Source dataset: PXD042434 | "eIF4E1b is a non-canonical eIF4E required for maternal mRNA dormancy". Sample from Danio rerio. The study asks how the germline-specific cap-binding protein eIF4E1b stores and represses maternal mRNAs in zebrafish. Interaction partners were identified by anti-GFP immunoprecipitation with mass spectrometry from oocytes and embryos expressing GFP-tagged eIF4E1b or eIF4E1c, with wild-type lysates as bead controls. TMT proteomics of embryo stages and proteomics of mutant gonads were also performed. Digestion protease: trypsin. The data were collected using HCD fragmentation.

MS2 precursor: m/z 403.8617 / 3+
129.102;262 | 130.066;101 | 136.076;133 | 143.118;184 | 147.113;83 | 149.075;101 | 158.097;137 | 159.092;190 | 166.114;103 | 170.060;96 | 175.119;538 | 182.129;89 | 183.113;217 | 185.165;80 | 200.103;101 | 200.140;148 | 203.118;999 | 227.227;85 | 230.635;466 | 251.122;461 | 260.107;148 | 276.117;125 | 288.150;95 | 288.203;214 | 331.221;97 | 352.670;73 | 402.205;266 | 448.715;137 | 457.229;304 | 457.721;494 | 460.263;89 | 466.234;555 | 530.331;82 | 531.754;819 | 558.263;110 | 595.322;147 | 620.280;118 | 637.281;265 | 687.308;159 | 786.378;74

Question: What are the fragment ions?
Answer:
y(1) 175.119
y(2) 331.221
y(2)++ 166.114
y(3) 460.263
y(3)++ 230.635
y(4)++ 288.150
y(5)++ 352.670
y(6)++ 402.205
y(7)++ 466.234
y(8)++ 531.754
y(4)-NH3 558.263
y(5)-NH3 687.308
y(6)-NH3 786.378
y(7)-H2O++ 457.229
y(7)-NH3++ 457.721
a(2) 251.122
int(MQ) 260.107

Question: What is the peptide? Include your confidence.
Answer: FMQVEDERR (prob. 0.99)